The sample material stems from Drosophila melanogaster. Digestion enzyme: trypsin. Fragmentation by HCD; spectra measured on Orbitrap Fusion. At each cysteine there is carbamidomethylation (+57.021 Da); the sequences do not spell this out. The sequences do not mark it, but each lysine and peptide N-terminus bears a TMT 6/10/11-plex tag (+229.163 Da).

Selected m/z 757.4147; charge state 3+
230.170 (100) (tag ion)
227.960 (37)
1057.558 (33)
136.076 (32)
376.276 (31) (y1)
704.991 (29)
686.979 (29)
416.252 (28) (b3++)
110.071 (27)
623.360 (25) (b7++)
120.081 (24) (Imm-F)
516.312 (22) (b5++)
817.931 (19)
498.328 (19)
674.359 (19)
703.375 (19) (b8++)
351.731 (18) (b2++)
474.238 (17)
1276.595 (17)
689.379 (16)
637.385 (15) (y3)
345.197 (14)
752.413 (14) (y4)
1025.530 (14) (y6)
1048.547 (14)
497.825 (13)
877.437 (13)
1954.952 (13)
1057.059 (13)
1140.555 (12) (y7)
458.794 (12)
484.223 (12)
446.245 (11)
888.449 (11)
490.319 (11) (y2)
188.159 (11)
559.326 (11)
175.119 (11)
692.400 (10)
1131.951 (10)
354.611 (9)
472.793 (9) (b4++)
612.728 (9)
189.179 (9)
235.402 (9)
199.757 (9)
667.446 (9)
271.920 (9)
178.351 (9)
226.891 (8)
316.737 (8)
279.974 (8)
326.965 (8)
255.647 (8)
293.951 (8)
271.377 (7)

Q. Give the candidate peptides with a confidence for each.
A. KDEISVDCLDFNK [almost certain]

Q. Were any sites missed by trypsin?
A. 1, after K1.

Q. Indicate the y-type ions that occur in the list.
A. y1, y2, y3, y4, y6 and y7.

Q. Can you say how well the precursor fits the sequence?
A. Taking 757.4150 as the calculated m/z, the error equals -0.4 ppm.